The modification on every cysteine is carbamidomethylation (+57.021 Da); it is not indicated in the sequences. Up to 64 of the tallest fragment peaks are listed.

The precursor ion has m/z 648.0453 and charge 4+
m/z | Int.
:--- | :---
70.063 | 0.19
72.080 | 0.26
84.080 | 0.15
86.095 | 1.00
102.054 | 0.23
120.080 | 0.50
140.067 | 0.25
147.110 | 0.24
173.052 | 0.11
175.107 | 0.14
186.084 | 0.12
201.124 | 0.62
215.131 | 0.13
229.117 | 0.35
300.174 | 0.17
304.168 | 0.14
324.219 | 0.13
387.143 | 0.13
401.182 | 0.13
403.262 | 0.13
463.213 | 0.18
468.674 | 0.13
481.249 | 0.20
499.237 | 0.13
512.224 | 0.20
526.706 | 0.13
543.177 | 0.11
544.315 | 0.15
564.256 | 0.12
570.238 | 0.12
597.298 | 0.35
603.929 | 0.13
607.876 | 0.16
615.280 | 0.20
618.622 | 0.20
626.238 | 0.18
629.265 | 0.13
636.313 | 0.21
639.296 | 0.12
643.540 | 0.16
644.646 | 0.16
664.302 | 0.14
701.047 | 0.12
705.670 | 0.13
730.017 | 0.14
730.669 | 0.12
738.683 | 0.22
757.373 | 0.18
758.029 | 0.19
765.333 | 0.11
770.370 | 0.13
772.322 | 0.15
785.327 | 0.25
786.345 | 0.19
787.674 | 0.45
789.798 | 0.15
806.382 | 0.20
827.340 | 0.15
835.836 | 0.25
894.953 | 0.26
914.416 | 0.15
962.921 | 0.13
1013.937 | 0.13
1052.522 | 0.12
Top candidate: DLGDEVDGAAVGIDGFTLELTGGSDK with a potassium ion in place of a proton (+37.956 Da) (unlocalised)
Estimated probability: 40%
Observed mass: 2588.152 Da
Matched peaks: 72.080 = imm V, 84.080 = imm K-NH3, 86.095 = imm L/I, 102.054 = imm E, 120.080 = imm F, 147.110 = y1, 201.124 = a2, 229.117 = b2, 463.213 = y5, 564.256 = y6, 629.265 = b6, 643.540 = p-H2O^4, 765.333 = y15-H2O^2, 806.382 = y8, 914.416 = y19-H2O^2

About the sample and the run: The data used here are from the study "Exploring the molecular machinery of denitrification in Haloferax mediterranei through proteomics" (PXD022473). Derived from Haloferax mediterranei ATCC 33500. The protease used was trypsin. The peptide ions were fragmented by CID.